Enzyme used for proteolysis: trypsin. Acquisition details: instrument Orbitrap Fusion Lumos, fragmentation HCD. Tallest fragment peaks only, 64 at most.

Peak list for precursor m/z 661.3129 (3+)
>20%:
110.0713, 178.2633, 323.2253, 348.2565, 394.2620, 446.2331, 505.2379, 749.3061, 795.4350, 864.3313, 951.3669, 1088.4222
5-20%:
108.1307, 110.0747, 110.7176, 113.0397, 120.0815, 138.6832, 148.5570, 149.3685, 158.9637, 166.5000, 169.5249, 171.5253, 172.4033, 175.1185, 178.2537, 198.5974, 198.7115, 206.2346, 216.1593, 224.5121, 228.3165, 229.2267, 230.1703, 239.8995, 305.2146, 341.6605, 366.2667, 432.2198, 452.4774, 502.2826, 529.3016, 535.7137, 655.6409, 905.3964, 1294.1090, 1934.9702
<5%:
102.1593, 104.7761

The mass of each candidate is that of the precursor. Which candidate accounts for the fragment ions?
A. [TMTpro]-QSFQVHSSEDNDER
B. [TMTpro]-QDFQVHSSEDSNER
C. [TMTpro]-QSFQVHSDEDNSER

C ([TMTpro]-QSFQVHSDEDNSER). How many b and y ions match? 5 for A, 3 for B and 7 for C.

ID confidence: 0.99
Ion assignments: 110.0713: imm(H) | 120.0815: imm(F) | 175.1185: y1 | 305.2146: whole tag | 505.2379: y4 | 535.7137: y9-H2O++ | 655.6409: precursor-NH3+++ | 749.3061: y6 | 795.4350: b4 | 864.3313: y7 | 951.3669: y8 | 1088.4222: y9